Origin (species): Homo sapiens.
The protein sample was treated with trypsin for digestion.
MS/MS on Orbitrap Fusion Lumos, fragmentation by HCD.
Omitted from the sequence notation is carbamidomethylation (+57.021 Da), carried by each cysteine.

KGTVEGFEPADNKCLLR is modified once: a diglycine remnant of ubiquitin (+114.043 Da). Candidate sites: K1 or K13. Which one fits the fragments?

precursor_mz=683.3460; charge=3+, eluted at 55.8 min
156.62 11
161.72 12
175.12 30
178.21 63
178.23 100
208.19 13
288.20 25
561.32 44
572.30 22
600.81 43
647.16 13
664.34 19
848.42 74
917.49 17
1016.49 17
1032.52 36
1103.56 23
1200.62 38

Modified at K13: KGTVEGFEPADNK[+114.0429]CLLR. K13 accounts for y_9++ at 600.81, b_8 at 848.42 and y_9 at 1200.62, which K1 cannot do.

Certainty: near certain, 99%
Explained peaks: 175.12 y_1, 288.20 y_2, 561.32 y_4, 917.49 y_6, 1032.52 y_7, 1103.56 y_8, 1200.62 y_9, 600.81 y_9++, 572.30 b_6, 848.42 b_8, 1016.49 b_10